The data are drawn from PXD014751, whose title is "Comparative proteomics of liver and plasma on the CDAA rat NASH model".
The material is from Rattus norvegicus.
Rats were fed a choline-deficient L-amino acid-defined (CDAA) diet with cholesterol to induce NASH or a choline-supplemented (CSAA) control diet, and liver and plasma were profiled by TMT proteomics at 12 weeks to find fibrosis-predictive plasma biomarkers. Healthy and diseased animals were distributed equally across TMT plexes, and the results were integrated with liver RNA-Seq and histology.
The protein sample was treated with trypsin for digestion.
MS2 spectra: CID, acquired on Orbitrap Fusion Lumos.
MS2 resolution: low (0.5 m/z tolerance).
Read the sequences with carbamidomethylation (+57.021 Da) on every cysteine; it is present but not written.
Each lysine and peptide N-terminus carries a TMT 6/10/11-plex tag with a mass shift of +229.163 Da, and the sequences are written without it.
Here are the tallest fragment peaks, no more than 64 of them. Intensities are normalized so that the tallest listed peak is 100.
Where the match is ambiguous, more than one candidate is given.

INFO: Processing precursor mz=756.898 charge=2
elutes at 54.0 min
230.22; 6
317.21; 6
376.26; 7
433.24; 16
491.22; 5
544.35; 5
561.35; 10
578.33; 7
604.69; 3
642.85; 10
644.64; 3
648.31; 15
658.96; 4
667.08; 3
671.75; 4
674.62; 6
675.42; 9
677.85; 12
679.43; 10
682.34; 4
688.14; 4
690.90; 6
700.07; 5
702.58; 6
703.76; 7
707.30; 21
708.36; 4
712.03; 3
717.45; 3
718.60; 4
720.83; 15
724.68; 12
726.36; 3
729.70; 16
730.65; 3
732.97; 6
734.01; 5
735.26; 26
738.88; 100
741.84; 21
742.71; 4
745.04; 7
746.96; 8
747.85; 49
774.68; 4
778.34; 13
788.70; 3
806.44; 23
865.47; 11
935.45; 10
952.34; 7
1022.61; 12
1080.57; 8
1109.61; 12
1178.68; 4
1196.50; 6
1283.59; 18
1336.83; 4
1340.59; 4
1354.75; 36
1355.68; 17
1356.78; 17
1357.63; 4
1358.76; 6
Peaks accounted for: y(2)+ +GK (433.24); y(3)+ +Q (561.35); y(4)+ +S (648.31); y(5)+ +S (735.26); y(6)+ +A (806.44); y(7)+ +E (935.45); y(8)+ +S (1022.61); y(9)+ +S (1109.61); y(10)+ +S (1196.50); b(1)+ +S (317.21); b(3)+ +SS (491.22); b(4)+ +S (578.33); b(5)+ +E (707.30); b(6)+ +A (778.34); b(7)+ +S (865.47); b(8)+ +S (952.34); b(9)+ +Q (1080.57); y(3)-NH3+ (544.35); y(5)-H2O+ (717.45); y(10)-H2O+ (1178.68); precursor-H2O++ (747.85); b(5)+ iso1 (708.36)
Peptide candidates:
1. SSSSEASSQGK | 99%
Molecular formula: C55[13C]8H107N15[15N]2O25
Share of listed intensity explained: 39%
Backbone bonds with an ion: 9 of 10
Stretches of unproven order: G10-K11